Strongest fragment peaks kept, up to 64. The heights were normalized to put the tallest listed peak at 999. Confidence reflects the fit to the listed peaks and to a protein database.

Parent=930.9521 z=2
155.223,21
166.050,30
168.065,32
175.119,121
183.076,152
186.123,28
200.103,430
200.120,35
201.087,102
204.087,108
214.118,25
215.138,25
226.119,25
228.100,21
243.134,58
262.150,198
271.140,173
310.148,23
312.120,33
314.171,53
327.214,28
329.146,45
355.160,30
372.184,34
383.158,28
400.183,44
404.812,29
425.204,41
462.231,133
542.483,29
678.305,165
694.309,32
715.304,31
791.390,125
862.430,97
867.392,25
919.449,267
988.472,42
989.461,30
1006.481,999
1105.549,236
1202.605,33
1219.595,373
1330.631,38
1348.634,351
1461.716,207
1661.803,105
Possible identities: {"AQAELENVSGALSEAESR": 0.99}
Molecular formula: C75H125N23O32
Monoisotopic mass: 1859.8861 Da
Precursor error: +1.9 ppm
Bond coverage: 14 of 17
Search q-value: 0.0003
From protein: Myosin heavy chain 14 (MYH14, A0A9L0STC4)
Position in protein: 1388-1405
Protein's organism: Equus caballus
Peak annotations:
175.119,y1
262.150,y2
462.231,y4
678.305,y6
791.390,y7
862.430,y8
919.449,y9
1006.481,y10
1105.549,y11
1219.595,y12
1348.634,y13
1461.716,y14
1661.803,y16
200.103,b2
271.140,b3
400.183,b4
988.472,y10-H2O
989.461,y10-NH3
1330.631,y13-H2O
183.076,b2-NH3
383.158,b4-NH3
186.123,int(NV-CO)
201.087,int(AE)
214.118,int(NV)
215.138,int(EL-CO)
243.134,int(EL)
314.171,int(AEL)
329.146,int(QAE)

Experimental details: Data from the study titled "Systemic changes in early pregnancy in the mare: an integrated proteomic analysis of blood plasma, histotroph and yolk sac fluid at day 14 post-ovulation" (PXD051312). Biological source: Equus caballus. Enzymatic digestion was performed using trypsin. Fragmented using HCD.